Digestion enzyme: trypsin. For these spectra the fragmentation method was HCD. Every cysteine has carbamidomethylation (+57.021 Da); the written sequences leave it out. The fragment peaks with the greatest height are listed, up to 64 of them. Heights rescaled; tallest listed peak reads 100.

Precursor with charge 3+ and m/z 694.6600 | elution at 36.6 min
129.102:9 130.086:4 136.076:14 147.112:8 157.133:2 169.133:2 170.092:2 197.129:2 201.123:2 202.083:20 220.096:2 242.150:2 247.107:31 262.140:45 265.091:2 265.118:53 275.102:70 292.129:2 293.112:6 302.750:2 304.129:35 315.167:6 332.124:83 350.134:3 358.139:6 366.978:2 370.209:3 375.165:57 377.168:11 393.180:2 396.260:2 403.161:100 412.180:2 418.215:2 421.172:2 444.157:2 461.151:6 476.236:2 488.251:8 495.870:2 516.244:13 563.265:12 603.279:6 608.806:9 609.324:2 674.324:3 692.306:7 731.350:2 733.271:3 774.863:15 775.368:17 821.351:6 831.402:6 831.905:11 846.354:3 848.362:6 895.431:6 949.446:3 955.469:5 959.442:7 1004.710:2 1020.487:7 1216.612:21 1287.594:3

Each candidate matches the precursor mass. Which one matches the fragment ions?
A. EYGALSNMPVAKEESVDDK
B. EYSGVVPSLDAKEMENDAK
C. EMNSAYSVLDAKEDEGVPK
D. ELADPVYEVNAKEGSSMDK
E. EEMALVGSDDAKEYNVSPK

A
Series b and y, matched ions: 19 for A, 3 for B, 1 for C, 3 for D and 1 for E.

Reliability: very high, 99%
Identified fragments: 403.161 [b4-H2O], 332.124 [b3-H2O], 275.102 [b2-H2O], 265.118 [a2], 262.140 [y2], 1216.612 [y11], 202.083 [internal-SN], 775.368 [y14(2+) M+1], 774.863 [y14(2+)], 136.076 [imm Y], 516.244 [b5-H2O], 563.265 [y5], 831.905 [y15(2+) M+1], 377.168 [y3], 129.102 [y1-H2O], 608.806 [y11(2+)], 147.112 [y1], 1020.487 [y9], 959.442 [b18-H2O(2+)], 692.306 [y6], 293.112 [b2], 821.351 [y7], 603.279 [b6-H2O], 831.402 [y15(2+)], 848.362 [b8-H2O], 895.431 [y17(2+)], 315.167 [internal-LSN], 130.086 [y1-NH3], 350.134 [b3], 949.446 [y8], 674.324 [y12(2+)], 396.260 [internal-PVAK], 201.123 [internal-LS], 169.133 [internal-PV-CO], 242.150 [internal-GAL], 731.350 [y13(2+)], 476.236 [y4], 421.172 [b4], 197.129 [internal-PV], 292.129 [internal-YGA]